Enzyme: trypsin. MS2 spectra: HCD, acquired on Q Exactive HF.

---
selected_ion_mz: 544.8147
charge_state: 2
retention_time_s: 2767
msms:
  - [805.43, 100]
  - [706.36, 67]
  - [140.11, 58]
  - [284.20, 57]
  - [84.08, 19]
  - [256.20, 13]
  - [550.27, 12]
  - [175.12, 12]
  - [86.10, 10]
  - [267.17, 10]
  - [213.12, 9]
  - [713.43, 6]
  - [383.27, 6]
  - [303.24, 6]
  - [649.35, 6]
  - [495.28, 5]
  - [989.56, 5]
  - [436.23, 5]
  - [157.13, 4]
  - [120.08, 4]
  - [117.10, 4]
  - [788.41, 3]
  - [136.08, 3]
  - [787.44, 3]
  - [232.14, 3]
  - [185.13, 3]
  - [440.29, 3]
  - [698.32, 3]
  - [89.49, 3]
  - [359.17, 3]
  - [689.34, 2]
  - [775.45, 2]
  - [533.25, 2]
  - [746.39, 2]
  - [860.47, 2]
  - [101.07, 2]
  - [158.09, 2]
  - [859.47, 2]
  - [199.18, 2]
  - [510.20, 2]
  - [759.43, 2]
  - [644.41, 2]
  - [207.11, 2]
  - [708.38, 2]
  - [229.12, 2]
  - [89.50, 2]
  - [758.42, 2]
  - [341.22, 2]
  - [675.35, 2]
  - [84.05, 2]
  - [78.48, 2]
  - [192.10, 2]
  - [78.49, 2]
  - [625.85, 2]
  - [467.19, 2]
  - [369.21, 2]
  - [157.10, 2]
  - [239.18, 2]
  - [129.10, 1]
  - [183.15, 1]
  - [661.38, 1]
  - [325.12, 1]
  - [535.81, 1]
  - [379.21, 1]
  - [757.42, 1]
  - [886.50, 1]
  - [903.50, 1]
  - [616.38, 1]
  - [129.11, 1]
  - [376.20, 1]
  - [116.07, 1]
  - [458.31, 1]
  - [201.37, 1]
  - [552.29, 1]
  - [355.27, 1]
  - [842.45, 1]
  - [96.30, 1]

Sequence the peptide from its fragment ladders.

Precursor record: m/z 544.8147 | charge 2+ | neutral mass 1087.615 Da.

y ions: C-terminus first, starting mass water plus a proton (19.018):
y1 175.12: +156.10 = R
y2 232.14: +57.02 = G
y3 379.21: +147.07 = F
y4 436.23: +57.02 = G
y5 550.27: +114.04 = N
y6 649.35: +99.08 = V
y7 706.36: +57.01 = G
y8 805.43: +99.07 = V
y? 989.56: +184.13 = a gap consistent with A + L/I
From the last y ion to the intact peptide (MH+): 99.06 = V

With a proton (1.007) as the starting point, the b ladder from the N-terminus reads:
b? 284.20: +283.19 = a stretch that the mass alone does not identify
b? 383.27: +99.07 = V
b? 440.29: +57.02 = G

From these steps alone: V<gap 184.13>VGVNGFGR.

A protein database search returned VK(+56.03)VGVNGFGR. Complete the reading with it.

184.13 = K(+56.03) (calculated 184.121)
The peptide's calculated mass is 1087.614 Da.

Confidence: probable
Matched peaks: 120.08: Imm-F; 129.10: internal VG-CO; 129.11: Imm-R; 157.10: internal VG; 158.09: y(1)-NH3; 175.12: y(1); 232.14: y(2); 256.20: a(2); 267.17: b(2)-NH3; 284.20: b(2); 341.22: internal K(+56.03)VG; 355.27: a(3); 379.21: y(3); 383.27: b(3); 436.23: y(4); 440.29: b(4); 495.28: y(9)++; 533.25: y(5)-NH3; 535.81: parent-H2O++; 550.27: y(5); 649.35: y(6); 689.34: y(7)-NH3; 706.36: y(7); 788.41: y(8)-NH3; 805.43: y(8); 989.56: y(9)